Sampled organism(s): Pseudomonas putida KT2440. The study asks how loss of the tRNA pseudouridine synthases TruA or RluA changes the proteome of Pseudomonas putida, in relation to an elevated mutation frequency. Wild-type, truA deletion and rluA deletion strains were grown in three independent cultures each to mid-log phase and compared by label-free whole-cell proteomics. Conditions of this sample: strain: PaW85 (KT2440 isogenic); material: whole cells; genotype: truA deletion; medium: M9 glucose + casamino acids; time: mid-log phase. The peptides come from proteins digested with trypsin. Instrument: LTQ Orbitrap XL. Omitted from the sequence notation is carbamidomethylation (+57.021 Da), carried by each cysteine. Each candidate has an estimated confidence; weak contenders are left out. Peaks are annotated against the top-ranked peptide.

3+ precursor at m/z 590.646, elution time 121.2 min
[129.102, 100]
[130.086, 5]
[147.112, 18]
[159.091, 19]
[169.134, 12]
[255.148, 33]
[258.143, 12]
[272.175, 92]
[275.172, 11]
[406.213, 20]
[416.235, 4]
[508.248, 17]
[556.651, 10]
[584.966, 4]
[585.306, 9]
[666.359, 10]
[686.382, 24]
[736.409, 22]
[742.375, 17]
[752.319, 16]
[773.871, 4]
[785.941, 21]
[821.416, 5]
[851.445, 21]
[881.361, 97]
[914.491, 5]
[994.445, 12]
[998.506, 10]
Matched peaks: 147.112: y1, 275.172: y2, 406.213: y3, 666.359: y5, 851.445: y7, 998.506: y8, 821.416: y14²⁺, 416.235: b4, 129.102: y1-H2O, 130.086: y1-NH3, 258.143: y2-NH3, 584.966: p-NH3³⁺, 585.306: p-NH3³⁺ isotope
Interpretation: KGMVNNKFNAFIMQK - 99%
Elemental formula: C79H128N22O20S2
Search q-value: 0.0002
From protein: Phosphoribosylaminoimidazole-succinocarboxamide synthase (purC, Q88NG9)
Organism: Pseudomonas putida
Precursor neutral mass: 1768.916 Da
Order not shown by the fragments: G2-V4, N5-K7, N9-A10, F11-I12